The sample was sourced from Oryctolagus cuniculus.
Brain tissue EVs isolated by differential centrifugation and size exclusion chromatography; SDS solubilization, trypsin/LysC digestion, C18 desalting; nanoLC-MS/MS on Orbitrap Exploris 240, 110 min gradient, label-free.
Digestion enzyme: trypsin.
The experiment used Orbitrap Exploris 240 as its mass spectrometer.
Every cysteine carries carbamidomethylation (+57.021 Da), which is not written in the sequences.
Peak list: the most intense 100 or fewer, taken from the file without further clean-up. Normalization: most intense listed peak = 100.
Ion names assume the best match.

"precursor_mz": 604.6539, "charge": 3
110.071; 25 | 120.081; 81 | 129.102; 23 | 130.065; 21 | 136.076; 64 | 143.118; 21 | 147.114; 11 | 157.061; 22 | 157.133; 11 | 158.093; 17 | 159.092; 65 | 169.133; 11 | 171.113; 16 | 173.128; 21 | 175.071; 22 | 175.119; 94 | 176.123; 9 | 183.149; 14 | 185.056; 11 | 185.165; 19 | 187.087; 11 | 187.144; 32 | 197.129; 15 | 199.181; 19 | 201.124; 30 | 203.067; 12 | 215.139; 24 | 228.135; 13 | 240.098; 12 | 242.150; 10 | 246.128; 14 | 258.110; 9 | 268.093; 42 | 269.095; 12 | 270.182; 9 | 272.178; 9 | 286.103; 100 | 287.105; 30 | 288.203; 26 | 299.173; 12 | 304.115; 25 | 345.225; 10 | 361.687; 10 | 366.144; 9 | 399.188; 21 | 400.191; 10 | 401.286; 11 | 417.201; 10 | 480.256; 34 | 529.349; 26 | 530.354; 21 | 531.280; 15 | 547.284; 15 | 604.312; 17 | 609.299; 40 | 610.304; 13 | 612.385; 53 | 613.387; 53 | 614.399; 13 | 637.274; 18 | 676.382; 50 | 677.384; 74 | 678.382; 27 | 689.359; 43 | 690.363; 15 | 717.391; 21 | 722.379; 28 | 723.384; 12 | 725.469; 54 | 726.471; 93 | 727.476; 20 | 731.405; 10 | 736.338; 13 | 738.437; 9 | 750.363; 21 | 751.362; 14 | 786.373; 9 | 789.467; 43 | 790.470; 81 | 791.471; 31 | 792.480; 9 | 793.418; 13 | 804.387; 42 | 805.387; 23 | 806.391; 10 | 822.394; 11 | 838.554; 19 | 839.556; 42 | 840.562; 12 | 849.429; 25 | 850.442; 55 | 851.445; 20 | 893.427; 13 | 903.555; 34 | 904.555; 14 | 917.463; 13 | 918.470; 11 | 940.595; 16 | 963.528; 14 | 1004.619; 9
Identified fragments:
175.119  y1 +R
480.256  y4 +SAF
609.299  y5 +E
722.379  y6 +L
793.418  y7 +A
850.442  y8 +G
963.528  y9 +I
637.274  b5
750.363  b6 +L
849.429  b7 +V
158.093  y1-NH3
183.149  a2
242.150  internal IGA
270.182  internal VIG
110.071  immonium H
120.081  immonium F
176.123  y1 isotope
610.304  y5 isotope
723.384  y6 isotope
751.362  b6 isotope
851.445  y8 isotope
Likeliest peptide: IPHECLVIGALESAFR (99%)
Elemental formula: C81H130N22O23S; Error: -0.1 ppm; Intensity explained: 22%; Cleavages seen: 9 of 15